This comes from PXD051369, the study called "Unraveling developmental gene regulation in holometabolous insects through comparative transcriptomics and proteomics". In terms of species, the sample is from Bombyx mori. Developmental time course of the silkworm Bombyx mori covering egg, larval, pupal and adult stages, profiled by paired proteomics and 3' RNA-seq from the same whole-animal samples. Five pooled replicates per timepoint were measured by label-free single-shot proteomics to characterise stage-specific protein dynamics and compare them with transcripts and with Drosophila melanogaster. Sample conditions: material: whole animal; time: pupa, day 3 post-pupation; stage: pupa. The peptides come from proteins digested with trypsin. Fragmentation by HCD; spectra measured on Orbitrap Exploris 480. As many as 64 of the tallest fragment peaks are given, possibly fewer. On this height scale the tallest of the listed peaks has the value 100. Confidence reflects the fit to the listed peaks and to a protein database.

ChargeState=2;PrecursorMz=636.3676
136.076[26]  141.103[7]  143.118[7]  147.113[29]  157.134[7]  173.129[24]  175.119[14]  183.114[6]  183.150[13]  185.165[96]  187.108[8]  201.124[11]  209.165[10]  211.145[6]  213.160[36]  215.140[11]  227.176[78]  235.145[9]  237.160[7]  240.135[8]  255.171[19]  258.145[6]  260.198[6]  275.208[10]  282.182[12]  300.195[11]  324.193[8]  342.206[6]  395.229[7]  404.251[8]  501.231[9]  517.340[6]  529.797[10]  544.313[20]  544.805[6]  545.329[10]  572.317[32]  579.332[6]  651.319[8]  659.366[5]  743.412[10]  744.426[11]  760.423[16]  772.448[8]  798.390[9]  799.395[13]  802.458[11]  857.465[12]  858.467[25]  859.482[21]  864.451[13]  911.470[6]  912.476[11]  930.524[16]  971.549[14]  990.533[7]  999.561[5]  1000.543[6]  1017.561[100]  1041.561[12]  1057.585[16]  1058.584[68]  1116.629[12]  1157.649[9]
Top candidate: (+42.01)-LVSAVNEIEKK, probability 80%
Identified fragments: y1 147.113 | a2 227.176 | b2-18 237.160 | VSA-18 internal 240.135 | b2 255.171 | VSA internal 258.145 | y2 275.208 | b3-18 324.193 | b3 342.206 | b4-18 395.229 | y3 404.251 | y4 517.340 | y6 760.423 | y8 930.524 | y9-17 1000.543 | y9 1017.561 | y10 1116.629